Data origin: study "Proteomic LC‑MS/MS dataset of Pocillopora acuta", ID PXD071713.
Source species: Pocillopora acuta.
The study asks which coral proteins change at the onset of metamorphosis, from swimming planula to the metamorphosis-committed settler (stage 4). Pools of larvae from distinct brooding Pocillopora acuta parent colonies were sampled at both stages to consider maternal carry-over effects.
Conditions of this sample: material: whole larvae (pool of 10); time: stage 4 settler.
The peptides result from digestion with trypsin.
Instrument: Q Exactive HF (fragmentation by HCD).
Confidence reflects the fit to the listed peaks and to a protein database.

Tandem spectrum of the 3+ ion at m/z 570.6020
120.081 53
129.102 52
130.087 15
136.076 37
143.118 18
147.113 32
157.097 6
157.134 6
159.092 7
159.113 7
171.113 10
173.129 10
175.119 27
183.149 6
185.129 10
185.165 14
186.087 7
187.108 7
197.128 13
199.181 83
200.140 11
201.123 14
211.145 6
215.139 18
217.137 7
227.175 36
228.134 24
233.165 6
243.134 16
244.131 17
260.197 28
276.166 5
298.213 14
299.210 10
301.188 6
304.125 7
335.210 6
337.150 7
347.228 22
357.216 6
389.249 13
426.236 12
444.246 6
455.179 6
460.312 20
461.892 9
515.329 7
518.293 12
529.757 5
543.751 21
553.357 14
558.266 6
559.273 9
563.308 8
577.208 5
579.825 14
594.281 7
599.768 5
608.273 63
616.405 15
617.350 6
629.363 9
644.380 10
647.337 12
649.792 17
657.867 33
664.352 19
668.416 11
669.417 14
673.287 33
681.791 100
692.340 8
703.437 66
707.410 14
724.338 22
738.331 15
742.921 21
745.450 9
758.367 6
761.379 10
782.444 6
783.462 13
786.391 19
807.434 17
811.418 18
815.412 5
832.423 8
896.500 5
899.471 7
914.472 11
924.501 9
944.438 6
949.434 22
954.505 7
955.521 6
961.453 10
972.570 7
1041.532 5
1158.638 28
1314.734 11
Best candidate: ELDDYIEANEELTR
P(correct): 90%
Modified residues: none | Calculated monoisotopic mass: 1708.7792 Da | Precursor mass error: +2.9 ppm | Explained intensity: 11% | Cleavages seen: 9 of 13 | Order not shown by the fragments: E1-L2, D3-I6
Interpreted peaks: 136.08 immonium Y | 175.12 y1 | 215.14 a2 | 243.13 b2 | 389.25 y3 | 647.34 y5 | 518.29 y4 | 761.38 y6 | 961.45 y8 | 832.42 y7 | 944.44 y8-NH3 | 455.18 b4-H2O | 276.17 y2
Likely interfering peptide: TREGNDLYHEM(+15.99)IVSGVISLK, charge 4, m/z 570.05; its peaks: 147.11 y1 | 260.20 y2 | 347.23 y3 | 460.31 y4 | 558.27 b5 | 616.41 y6 | 673.29 b6 | 703.44 y7 | 949.43 b8